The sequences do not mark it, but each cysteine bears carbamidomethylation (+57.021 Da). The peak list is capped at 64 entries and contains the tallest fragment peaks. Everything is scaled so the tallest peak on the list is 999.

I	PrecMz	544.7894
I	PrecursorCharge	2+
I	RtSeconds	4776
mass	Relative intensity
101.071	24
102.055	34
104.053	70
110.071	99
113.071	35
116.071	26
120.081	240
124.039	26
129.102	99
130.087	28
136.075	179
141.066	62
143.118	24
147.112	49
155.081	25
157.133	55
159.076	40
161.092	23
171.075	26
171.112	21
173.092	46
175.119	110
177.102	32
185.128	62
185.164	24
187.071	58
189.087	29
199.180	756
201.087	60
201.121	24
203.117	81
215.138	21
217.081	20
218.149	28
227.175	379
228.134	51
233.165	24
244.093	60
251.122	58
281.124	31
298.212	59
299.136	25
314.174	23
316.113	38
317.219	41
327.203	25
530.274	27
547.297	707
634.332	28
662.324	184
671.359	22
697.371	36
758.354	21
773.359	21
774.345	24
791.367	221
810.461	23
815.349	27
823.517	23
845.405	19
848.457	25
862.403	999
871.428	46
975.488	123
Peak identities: 175.12 is y1+ +R, 547.30 is y4+ +PFQ, 662.32 is y5+ +D, 791.37 is y6+ +E, 862.40 is y7+ +A, 975.49 is y8+ +L, 227.18 is b2+ +LL, 298.21 is b3+ +A, 530.27 is y4-NH3+, 773.36 is y6-H2O+, 774.35 is y6-NH3+, 199.18 is a2+, 157.13 is int. LA-CO, 173.09 is int. AE-CO, 185.13 is int. LA, 201.09 is int. AE, 316.11 is int. AED, 101.07 is immonium Q, 102.06 is immonium E, 120.08 is immonium F
Candidate: LLAEDPFQR
How sure: 0.99
Other contenders: none found
Mods: none; Elemental formula: C49H77N13O15; Calculated mass: 1087.5662 Da; Precursor mass error: -1.8 ppm; Intensity explained: 70%; Bonds covered: 6 of 8; Observed mass: 1087.564 Da; Order taken from the database: P6-Q8

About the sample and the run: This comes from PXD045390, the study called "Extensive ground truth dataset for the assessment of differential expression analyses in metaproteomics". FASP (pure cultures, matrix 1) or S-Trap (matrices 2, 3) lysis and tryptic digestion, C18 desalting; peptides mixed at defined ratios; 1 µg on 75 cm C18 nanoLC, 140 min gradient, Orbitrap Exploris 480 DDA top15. Enzyme: trypsin. Run on Orbitrap Exploris 480, fragmented with HCD.